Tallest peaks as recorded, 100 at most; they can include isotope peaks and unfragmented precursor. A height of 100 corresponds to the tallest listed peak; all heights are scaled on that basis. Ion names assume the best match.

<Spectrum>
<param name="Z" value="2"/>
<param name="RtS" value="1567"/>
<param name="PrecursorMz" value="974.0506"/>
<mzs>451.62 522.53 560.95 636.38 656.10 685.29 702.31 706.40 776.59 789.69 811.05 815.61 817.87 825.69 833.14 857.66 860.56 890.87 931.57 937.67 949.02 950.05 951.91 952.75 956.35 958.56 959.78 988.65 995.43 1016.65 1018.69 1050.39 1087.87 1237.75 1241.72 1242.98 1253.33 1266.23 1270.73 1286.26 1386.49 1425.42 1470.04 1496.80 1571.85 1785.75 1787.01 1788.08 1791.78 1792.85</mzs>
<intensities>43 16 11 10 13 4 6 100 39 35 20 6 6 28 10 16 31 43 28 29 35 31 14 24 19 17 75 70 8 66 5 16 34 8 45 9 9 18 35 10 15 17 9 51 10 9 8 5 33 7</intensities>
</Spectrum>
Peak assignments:
y(1) +K[TMTpro]: 451.62
y(2) +A: 522.53
y(4) +PS: 706.40
y(6) +PQ: 931.57
y(7) +G: 988.65
y(8) +V: 1087.87
y(16): 1571.85
b(8): 789.69
b(9) +A: 860.56
b(10) +V: 959.78
b(11) +G: 1016.65
b(13) +PQ: 1241.72
b(16) +PSA: 1496.80
Putative IDs:
  [TMTpro]-AGAGGGGGAVGPQPSAK[TMTpro], probability 99%
Molecular formula: C71[13C]14H141N21[15N]4O26; Calculated mass: 1946.0831 Da; Backbone bonds with an ion: 8 of 16; Protein: Centromere protein V (Cenpv, Q9CXS4); Measured neutral mass: 1946.087 Da; Order not fixed by the main ion series: G2-G8, P12-Q13, P14-S15

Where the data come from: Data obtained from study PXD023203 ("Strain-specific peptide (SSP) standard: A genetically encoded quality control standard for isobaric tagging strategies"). The sample material stems from Mus musculus. The sample: material: liver; mixed channels: liver from 8 mouse strains (129S1/SvImJ, A/J, C57BL/6J, CAST/EiJ, NOD/ShiLtJ, NZO/HlLtJ, PWK/PhJ, WSB/EiJ). The protease used was trypsin. Spectra were recorded on Orbitrap Eclipse using CID fragmentation. Fragment tolerance: 0.5 m/z.